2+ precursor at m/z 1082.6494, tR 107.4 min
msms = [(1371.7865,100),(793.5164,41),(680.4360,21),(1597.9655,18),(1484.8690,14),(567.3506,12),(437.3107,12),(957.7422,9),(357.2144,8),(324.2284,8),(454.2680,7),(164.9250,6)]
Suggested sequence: KDPIILIPSAASSILTVANIK
Reliability: 0.60
Neutral mass: 2163.284 Da
Annotation: y14 at 1371.79, y15 at 1484.87, y16 at 1597.97, b4 at 454.27, b5 at 567.35, b6 at 680.44, b7 at 793.52, y3-NH3 at 357.21, internal PII at 324.23, internal PIIL at 437.31

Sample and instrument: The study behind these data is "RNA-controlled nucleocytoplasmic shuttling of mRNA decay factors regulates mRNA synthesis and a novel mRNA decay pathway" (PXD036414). This sample is of Saccharomyces cerevisiae origin. Experimental condition: treatment: anti-FLAG pull-down (bait Xrn1-FLAG); extract: SDS-PAGE in-gel tryptic digest. The proteins had been digested by trypsin. Instrument: Q Exactive, HCD.